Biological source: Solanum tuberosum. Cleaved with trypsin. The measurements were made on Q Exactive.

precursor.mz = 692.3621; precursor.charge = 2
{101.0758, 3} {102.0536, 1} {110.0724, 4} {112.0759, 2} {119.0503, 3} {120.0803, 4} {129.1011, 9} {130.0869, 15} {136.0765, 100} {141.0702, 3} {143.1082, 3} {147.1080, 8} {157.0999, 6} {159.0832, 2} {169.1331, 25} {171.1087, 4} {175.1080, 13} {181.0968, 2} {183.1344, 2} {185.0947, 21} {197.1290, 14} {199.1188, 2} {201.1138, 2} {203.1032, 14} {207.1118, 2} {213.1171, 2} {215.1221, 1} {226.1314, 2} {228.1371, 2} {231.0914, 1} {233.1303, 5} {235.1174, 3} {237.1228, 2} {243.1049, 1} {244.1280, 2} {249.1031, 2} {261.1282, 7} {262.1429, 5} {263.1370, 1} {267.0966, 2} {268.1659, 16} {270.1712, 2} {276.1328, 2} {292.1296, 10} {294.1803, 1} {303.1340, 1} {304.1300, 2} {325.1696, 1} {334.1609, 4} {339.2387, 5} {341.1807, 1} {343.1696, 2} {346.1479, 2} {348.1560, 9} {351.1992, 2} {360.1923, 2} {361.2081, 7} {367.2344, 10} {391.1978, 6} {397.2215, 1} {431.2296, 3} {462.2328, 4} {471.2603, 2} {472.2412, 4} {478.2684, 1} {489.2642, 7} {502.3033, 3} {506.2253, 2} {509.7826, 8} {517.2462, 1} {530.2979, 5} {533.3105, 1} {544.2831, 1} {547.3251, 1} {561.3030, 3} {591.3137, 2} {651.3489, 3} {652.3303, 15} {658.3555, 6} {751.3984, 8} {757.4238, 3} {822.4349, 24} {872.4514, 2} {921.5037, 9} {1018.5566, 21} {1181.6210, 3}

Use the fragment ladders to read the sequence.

Taking the precursor at m/z 692.3621 with its charge of 2+, we get a neutral mass of 1382.710 Da.

y series, C-terminal end first, starting from the mass of water plus a proton (19.018):
y2 262.1429: +243.1251 = a gap (could be D + K, or R + S, in either order)
y3 361.2081: +99.0652 = V
y4 489.2642: +128.0561 = Q
y5 652.3303: +163.0661 = Y
y6 751.3984: +99.0681 = V
y7 822.4349: +71.0365 = A
y8 921.5037: +99.0688 = V
y9 1018.5566: +97.0529 = P
y10 1181.6210: +163.0644 = Y
From the final y ion to the full peptide (MH+): 202.10 = a gap (could be A + M, or T + T, in either order)

Sequence with mass gaps: [202.10]YPVAVYQV[243.1251].

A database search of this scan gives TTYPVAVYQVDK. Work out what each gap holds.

TT weighs 202.095, for the gap of 202.10.
DK weighs 243.122, for the gap of 243.1251.
The whole peptide comes to 1382.708 Da, against 1382.710 measured.

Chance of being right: 0.99
Annotation:
m/z 136.0765: immonium Y
m/z 169.1331: int(PV-CO)
m/z 822.4349: y7+
m/z 1018.5566: y9+
m/z 185.0947: b2-H2O+
m/z 268.1659: int(PVA)
m/z 130.0869: y1-NH3+
m/z 652.3303: y5+
m/z 197.1290: int(PV)
m/z 203.1032: b2+
m/z 175.1080: a2+
m/z 292.1296: int(YQ)
m/z 367.2344: int(PVAV)
m/z 129.1011: y1-H2O+
m/z 921.5037: y8+
m/z 348.1560: b3-H2O+
m/z 751.3984: y6+
m/z 509.7826: y9++
m/z 489.2642: y4+
m/z 361.2081: y3+
m/z 658.3555: int(PVAVYQ)
m/z 391.1978: int(VYQ)
m/z 530.2979: int(PVAVY)
m/z 262.1429: y2+
m/z 472.2412: y4-NH3+
m/z 462.2328: int(AVYQ)
m/z 431.2296: int(YPVA)
m/z 1181.6210: y10+
m/z 506.2253: int(YQVD)
m/z 244.1280: y2-H2O+
m/z 471.2603: y4-H2O+
m/z 360.1923: int(YPV)
m/z 591.3137: y10++
m/z 263.1370: int(VY)